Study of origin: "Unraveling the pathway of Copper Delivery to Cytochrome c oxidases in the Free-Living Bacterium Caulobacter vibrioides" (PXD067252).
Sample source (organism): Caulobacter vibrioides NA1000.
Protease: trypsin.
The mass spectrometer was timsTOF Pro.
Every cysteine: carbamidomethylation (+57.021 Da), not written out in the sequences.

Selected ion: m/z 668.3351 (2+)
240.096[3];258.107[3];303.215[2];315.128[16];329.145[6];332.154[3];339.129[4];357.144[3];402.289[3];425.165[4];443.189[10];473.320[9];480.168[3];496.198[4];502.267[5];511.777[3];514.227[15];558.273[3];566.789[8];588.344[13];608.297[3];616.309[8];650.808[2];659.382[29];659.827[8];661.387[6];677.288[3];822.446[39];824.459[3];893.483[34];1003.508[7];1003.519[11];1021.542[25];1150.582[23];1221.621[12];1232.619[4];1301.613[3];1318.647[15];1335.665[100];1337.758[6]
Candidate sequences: {"NAEQAYADAVKR": "confident"}
Calculated monoisotopic mass: 1334.6579 Da
Error: -1.7 ppm
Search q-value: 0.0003
Protein match: 4-hydroxyphenylpyruvate dioxygenase (CCNA_02616, A0A0H3CB33)
Protein positions: 88-99
Peptide ends: one end was not made by the enzyme
Order taken from the database: A9-V10, K11-R12
Fragment annotation:
240.096[3] "internal-EQ-H2O";258.107[3] "internal-EQ";303.215[2] "y2";315.128[16] "b3";329.145[6] "internal-AEQ";332.154[3] "unknown";339.129[4] "unknown";357.144[3] "unknown";402.289[3] "unknown";425.165[4] "unknown";443.189[10] "b4";473.320[9] "y4";480.168[3] "unknown";496.198[4] "unknown";502.267[5] "y9-H2O^2";511.777[3] "unknown";514.227[15] "b5";558.273[3] "unknown";566.789[8] "y10-H2O^2";588.344[13] "y5";608.297[3] "unknown";616.309[8] "unknown";650.808[2] "unknown";659.382[29] "y6";659.827[8] "precursor-NH3^2";661.387[6] "unknown";677.288[3] "b6";822.446[39] "y7";824.459[3] "unknown";893.483[34] "y8";1003.508[7] "unknown";1003.519[11] "unknown";1021.542[25] "y9";1150.582[23] "y10";1221.621[12] "y11";1232.619[4] "unknown";1301.613[3] "unknown";1318.647[15] "unknown";1335.665[100] "precursor";1337.758[6] "unknown"